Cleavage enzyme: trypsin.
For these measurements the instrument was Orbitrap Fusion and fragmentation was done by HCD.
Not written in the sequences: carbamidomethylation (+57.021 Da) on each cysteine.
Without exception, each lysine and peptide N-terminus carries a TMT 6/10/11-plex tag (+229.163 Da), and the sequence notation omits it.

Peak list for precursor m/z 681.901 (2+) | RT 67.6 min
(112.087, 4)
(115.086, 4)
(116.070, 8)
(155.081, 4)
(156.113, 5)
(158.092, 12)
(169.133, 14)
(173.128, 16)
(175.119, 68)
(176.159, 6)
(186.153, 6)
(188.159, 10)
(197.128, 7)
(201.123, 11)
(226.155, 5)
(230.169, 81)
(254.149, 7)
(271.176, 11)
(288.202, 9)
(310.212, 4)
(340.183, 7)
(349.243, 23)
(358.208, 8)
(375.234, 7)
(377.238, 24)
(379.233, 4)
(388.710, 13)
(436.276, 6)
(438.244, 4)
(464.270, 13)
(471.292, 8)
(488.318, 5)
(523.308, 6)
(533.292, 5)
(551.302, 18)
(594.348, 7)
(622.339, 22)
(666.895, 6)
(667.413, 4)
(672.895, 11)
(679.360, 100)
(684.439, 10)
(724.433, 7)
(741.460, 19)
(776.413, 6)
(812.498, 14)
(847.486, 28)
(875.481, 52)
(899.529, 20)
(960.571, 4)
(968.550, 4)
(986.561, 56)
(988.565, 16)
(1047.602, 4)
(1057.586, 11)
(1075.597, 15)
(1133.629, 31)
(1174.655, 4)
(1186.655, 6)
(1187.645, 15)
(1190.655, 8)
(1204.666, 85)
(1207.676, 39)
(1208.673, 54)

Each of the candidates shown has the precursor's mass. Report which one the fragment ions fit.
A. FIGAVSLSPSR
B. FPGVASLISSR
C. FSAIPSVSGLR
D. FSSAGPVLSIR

D, FSSAGPVLSIR.

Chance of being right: 99%
Fragment matches:
679.36	b5
230.17	whole tag
175.12	y1
986.56	y10
875.48	b7
847.49	a7
377.24	b1
349.24	a1
622.34	b4
899.53	y9
741.46	y7
551.30	b3
173.13	internal-LS-CO
988.57	b8
1075.60	b9
812.50	y8
169.13	internal-PV-CO
464.27	b2
158.09	y1-NH3
201.12	internal-LS
672.90	prec-H2O++
1057.59	b9-H2O
271.18	y2-NH3
684.44	y6
288.20	y2
358.21	y3-NH3
471.29	y4-NH3
254.15	internal-GPV
375.23	y3
197.13	internal-PV
594.35	a4
724.43	y7-NH3
776.41	b6
436.28	a2
523.31	a3
488.32	y4
533.29	b3-H2O
155.08	internal-GP
310.21	internal-PVL
112.09	imm R-NH3
667.41	y6-NH3
960.57	a8
968.55	y10-H2O
1047.60	a9